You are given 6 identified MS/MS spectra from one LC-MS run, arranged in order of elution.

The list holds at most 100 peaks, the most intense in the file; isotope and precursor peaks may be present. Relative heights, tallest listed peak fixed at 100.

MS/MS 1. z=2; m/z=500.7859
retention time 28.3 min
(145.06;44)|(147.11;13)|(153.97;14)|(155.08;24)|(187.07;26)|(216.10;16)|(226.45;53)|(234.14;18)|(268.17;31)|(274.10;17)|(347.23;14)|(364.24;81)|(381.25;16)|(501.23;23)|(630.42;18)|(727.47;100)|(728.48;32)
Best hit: SGEPGLLLSK
Confidence: very high, 99%
Runners-up: none found
Modifications: none | Formula: C44H77N11O15
Ion assignments:
147.11 y1+
234.14 y2+
347.23 y3+
630.42 y6+
727.47 y7+
364.24 y7++
145.06 b2+
274.10 b3+
155.08 internal PG
187.07 internal GE
381.25 internal PGLL
728.48 y7+ M+1

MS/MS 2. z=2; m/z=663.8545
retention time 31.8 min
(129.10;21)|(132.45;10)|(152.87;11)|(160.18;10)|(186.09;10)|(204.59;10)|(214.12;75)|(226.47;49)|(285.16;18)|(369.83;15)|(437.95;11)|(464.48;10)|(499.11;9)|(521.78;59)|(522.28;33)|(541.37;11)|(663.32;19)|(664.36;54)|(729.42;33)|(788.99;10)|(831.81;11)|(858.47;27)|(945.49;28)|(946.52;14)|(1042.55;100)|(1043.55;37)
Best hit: VNAPSEGEIAALR
Confidence: high, 90%
Runners-up: none found
Modifications: none | Formula: C56H95N17O20
Ion assignments:
729.42 y7+
858.47 y8+
1042.55 y10+
521.78 y10++
214.12 b2+
285.16 b3+
186.09 internal NA
522.28 y10++ M+1
1043.55 y10+ M+1

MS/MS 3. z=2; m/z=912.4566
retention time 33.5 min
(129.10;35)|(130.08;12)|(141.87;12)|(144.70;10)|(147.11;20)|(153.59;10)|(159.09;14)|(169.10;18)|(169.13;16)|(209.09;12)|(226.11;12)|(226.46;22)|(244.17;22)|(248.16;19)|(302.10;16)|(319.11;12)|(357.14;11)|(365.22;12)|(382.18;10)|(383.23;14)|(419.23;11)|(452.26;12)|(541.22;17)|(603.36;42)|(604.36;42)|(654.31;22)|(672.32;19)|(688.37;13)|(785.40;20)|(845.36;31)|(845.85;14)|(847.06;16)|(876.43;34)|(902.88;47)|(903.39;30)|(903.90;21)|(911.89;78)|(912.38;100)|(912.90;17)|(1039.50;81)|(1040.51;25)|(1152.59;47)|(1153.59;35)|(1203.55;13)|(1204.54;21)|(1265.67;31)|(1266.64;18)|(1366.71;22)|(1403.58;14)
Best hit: SSDPATLIYTSGTTGQPK
Confidence: high, 90%
Runners-up: none found
Modifications: none | Formula: C78H126N20O30
Ion assignments:
147.11 y1+
244.17 y2+
688.37 y7+
876.43 y9+
1039.50 y10+
1152.59 y11+
1265.67 y12+
1366.71 y13+
672.32 b7+
785.40 b8+
129.10 y1-H2O+
130.08 y1-NH3+
541.22 b6-H2O+
654.31 b7-H2O+
169.10 internal PA
383.23 internal PATL
1040.51 y10+ M+1
1153.59 y11+ M+1

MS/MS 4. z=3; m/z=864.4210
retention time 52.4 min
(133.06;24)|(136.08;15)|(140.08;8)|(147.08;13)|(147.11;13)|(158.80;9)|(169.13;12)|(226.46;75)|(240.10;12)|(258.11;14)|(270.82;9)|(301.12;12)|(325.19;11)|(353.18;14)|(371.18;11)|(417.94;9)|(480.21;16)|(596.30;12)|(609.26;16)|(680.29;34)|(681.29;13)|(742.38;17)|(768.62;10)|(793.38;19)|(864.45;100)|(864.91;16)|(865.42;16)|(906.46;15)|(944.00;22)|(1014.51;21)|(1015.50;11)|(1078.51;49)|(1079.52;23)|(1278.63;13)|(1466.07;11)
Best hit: EQIAATAGISAGDQSIGDLIAEAM(ox)DK
Confidence: high, 90%
Runners-up: none found
Modifications: oxidation on M24 | Formula: C107H179N29O43S
Ion assignments:
147.11 y1+
480.21 y4+
609.26 y5+
680.29 y6+
793.38 y7+
906.46 y8+
1078.51 y10+
596.30 y11++
1278.63 y12+
258.11 b2+
742.38 b8+
1014.51 y10-CH4SO+
240.10 b2-H2O+
353.18 b3-H2O+
681.29 y6+ M+1
1079.52 y10+ M+1

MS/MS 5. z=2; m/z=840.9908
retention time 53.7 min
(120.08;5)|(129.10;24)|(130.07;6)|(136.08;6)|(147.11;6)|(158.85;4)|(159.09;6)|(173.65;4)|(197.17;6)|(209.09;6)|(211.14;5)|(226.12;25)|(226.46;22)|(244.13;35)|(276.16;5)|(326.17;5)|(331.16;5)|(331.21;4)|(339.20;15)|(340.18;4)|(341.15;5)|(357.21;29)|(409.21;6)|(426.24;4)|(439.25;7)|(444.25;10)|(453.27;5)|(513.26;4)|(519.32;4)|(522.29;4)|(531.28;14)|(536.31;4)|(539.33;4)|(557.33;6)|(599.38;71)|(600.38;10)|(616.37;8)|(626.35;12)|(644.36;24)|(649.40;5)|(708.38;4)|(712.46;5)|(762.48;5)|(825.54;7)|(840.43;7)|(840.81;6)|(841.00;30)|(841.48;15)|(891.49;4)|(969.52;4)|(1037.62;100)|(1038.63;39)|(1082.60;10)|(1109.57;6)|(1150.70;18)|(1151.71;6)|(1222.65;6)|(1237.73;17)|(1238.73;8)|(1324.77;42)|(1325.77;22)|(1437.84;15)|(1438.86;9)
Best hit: DKISSLPDLLPLLEK
Confidence: very high, 99%
Runners-up: none found
Modifications: none | Formula: C77H133N17O24
Ion assignments:
147.11 y1+
276.16 y2+
599.38 y5+
712.46 y6+
825.54 y7+
1037.62 y9+
519.32 y9++
1150.70 y10+
1237.73 y11+
1324.77 y12+
1437.84 y13+
244.13 b2+
357.21 b3+
444.25 b4+
531.28 b5+
644.36 b6+
969.52 b9+
1082.60 b10+
129.10 y1-H2O+
226.12 b2-H2O+
339.20 b3-H2O+
340.18 b3-NH3+
426.24 b4-H2O+
513.26 b5-H2O+
626.35 b6-H2O+
616.37 a6+
211.14 internal LP
326.17 internal LPD
439.25 internal LPDL
453.27 internal PLLE
536.31 internal PDLLP
649.40 internal PDLLPL
600.38 y5+ M+1
1038.63 y9+ M+1
1151.71 y10+ M+1
1238.73 y11+ M+1
1325.77 y12+ M+1
1438.86 y13+ M+1

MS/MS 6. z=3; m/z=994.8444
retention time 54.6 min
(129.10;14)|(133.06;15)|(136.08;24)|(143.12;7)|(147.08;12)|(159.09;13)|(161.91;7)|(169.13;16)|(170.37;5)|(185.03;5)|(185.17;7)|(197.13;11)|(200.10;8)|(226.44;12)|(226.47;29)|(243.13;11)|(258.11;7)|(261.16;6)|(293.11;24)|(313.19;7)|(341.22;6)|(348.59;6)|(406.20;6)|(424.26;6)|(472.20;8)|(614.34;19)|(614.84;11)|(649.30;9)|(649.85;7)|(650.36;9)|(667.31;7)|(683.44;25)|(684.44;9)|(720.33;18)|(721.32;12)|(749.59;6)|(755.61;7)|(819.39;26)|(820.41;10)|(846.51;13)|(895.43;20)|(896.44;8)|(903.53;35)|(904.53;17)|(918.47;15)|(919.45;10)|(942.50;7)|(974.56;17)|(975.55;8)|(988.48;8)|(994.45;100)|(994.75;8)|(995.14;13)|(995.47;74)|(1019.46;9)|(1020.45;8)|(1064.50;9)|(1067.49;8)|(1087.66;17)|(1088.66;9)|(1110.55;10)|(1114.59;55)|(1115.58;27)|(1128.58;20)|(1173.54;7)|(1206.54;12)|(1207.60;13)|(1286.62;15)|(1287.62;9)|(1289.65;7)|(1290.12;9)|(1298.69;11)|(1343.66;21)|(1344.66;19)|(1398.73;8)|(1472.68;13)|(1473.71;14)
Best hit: AVGIDLGTTNSVVAVLEGGDPVVVANSEGSR
Confidence: high, 90%
Runners-up: none found
Modifications: none | Formula: C126H212N36O47
Ion assignments:
649.30 y6+
720.33 y7+
819.39 y8+
918.47 y9+
1114.59 y11+
1286.62 y13+
1343.66 y14+
1472.68 y15+
1207.60 y25++
341.22 b4+
942.50 b10+
1128.58 b12+
1298.69 b14+
919.45 y19-NH3++
143.12 a2+
1115.58 y11+ M+1
1287.62 y13+ M+1
1344.66 y14+ M+1
Apparently also in the isolation window: EYIPSVDAGAQDAMQYGVLAGYPLVNLK, charge 3, m/z 994.83; its peaks: b2+ 293.11, b3+ 406.20, y6+ 683.44, y7+ 846.51, y8+ 903.53, y9+ 974.56, y10+ 1087.66

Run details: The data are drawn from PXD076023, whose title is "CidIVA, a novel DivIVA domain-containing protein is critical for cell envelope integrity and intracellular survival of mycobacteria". The study examines the function of DivIVA-domain proteins of Mycobacterium smegmatis, here the interaction partners of Msm5083 in lipid biogenesis. Anti-FLAG immunoprecipitates from a strain expressing 3XFLAG-tagged Msm5083 and from a control strain carrying the empty 3XFLAG vector, both grown 12 h, were compared in four biological replicates each. Conditions of this sample: organism: Mycobacterium smegmatis; material: cell lysate immunoprecipitate; treatment: anti-FLAG pull-down; time: 12 h growth. Enzyme used for proteolysis: trypsin. Acquired on orbitrap with HCD.